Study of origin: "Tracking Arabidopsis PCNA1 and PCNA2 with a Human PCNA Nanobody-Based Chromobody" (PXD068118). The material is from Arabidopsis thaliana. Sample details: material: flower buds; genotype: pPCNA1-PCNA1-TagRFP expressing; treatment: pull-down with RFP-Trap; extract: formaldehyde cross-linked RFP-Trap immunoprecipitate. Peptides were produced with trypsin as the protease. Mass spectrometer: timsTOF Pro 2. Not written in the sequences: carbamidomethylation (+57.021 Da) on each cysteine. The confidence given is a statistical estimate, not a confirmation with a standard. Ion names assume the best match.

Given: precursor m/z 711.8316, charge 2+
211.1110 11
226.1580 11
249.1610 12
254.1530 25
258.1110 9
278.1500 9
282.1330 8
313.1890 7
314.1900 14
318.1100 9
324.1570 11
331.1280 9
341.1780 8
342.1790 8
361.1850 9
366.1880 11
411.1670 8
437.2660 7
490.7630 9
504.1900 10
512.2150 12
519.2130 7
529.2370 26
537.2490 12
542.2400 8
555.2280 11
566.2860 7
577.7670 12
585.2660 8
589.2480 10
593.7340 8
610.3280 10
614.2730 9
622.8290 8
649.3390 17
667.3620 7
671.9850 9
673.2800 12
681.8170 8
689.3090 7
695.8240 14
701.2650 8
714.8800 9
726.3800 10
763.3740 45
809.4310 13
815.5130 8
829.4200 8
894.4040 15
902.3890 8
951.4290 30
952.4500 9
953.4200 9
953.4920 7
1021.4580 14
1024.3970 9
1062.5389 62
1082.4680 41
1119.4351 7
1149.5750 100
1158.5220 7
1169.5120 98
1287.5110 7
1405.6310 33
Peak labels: 649.34 = y6, 763.37 = y7 +N, 894.40 = y8 +M, 951.43 = y9 +G, 1082.47 = y10 +M, 1169.51 = y11 +S, 585.27 = y11^2, 254.15 = b2 +(+26.02)-NL, 341.18 = b3 +S, 529.24 = b5 +MG, 519.21 = y5-NH3, 324.16 = b3-NH3, 512.22 = b5-NH3, 226.16 = a2, 313.19 = a3
Matches:
#1 (+26.02)-NLSMGMNLGNMSK: 0.80